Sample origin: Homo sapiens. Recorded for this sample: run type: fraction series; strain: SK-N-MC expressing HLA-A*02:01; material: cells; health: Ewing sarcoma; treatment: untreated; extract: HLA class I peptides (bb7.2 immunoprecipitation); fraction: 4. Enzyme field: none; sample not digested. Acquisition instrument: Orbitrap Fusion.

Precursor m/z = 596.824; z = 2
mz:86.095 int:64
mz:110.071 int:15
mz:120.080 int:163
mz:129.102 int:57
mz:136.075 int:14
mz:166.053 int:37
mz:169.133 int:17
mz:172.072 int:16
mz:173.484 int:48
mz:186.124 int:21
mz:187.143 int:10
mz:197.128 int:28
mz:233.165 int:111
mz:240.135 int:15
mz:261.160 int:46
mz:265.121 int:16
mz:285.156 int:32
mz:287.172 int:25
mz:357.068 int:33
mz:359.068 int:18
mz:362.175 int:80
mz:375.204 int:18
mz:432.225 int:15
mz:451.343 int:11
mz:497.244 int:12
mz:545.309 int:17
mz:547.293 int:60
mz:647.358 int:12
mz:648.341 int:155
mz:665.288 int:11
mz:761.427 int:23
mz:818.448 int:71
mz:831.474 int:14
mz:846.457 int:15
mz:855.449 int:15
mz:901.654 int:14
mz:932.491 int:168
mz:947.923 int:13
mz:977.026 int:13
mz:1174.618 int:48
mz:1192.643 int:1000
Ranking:
1) FLNGLTGKPVM(ox)	very strong
Elemental formula: C54H89N13O15S; Calculated monoisotopic mass: 1191.6322 Da; Bonds covered: 8 of 10; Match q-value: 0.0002; Taxon: Homo sapiens; Measured neutral mass: 1191.633 Da
Fragment annotation:
y1 +M(ox)	166.053
y2 +V	265.121
y3 +P	362.175
y5 +GK	547.293
y6 +T	648.341
y7 +L	761.427
y8 +G	818.448
y9 +N	932.491
b2 +FL	261.160
b3 +N	375.204
b4 +G	432.225
b5 +L	545.309
b8 +TGK	831.474
a2	233.165
p	1192.643
int. PV-CO	169.133
int. NG	172.072
int. GK	186.124
int. PV	197.128
int. LNG	285.156
int. TGK	287.172
Imm-L/I	86.095
Imm-F	120.080